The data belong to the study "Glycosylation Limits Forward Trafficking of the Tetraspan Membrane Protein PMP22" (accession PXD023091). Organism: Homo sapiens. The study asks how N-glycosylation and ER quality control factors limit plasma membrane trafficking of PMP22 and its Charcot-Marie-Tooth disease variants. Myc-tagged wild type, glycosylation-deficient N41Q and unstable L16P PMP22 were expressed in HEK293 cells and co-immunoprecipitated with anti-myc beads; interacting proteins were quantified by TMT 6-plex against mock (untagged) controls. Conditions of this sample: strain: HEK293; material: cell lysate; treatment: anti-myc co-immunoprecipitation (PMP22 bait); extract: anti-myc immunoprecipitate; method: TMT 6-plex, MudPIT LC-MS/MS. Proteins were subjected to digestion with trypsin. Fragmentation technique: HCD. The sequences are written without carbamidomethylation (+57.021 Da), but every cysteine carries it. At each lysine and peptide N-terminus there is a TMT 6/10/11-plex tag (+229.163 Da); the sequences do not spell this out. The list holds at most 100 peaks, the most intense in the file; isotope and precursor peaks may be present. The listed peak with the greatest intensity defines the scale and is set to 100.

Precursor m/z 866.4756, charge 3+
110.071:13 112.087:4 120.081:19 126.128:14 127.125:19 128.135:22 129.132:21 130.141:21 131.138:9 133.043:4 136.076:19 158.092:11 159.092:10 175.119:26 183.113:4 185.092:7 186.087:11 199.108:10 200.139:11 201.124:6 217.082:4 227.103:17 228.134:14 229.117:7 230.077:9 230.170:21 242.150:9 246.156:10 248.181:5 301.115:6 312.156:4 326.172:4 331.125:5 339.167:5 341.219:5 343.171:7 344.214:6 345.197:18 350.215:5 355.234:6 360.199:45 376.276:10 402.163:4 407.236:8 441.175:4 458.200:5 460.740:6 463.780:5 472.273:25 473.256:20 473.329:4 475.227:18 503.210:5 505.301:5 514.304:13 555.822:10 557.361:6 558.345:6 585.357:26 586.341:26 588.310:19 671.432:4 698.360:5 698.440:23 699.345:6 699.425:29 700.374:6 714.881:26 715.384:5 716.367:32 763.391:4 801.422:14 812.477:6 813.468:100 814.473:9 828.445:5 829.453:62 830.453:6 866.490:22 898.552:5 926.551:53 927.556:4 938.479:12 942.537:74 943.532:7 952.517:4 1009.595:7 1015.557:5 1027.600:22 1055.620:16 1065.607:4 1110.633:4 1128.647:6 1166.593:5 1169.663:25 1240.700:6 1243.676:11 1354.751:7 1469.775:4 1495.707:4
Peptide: N[+0.9840]QILNLTTDNANILLQIDNAR [0.75]; NQ[+0.9840]ILNLTTDNANILLQIDNAR [0.15]; NQILN[+0.9840]LTTDNANILLQIDNAR [0.05]
Positional isomers that this scan does not fully resolve.
Protein match: Keratin, type I cytoskeletal 10 (KRT10, P13645); Residues: 208-228; Precursor neutral mass: 2596.405 Da
Assigned peaks for the first candidate: 813.47 b5, 942.54 y8, 829.45 y7, 926.55 b6, 360.20 y3, 716.37 y6, 699.43 b4, 175.12 y1, 586.34 b3, 1169.66 y10, 1027.60 b7, 128.14 reporter ion, 230.17 intact tag, 130.14 reporter ion, 129.13 reporter ion, 473.26 b2, 588.31 y5, 127.13 reporter ion, 345.20 b1, 475.23 y4, 1055.62 y9, 126.13 reporter ion, 228.13 LN internal, 186.09 NA internal, 200.14 LN-CO internal, 1243.68 b9, 158.09 y1-NH3, 246.16 y2, 242.15 QI internal, 814.47 b5 isotope, 230.08 DN internal, 131.14 reporter ion, 1009.60 b7-H2O, 229.12 ID internal, 1354.75 y12, 343.17 y3-NH3, 699.35 y6-NH3, 355.23 QIL internal, 1128.65 b8, 558.35 a3, 301.12 DNA internal, 1240.70 y11, 201.12 ID-CO internal, 830.45 y7 isotope, 698.36 y6-H2O, 898.55 a6, 341.22 ILN internal, 458.20 y4-NH3, 331.13 TDN internal, 1469.78 y13, 402.16 TDNA internal, 927.56 b6 isotope, 217.08 TD internal, 671.43 a4, 1110.63 b8-H2O, 112.09 imm. R-NH3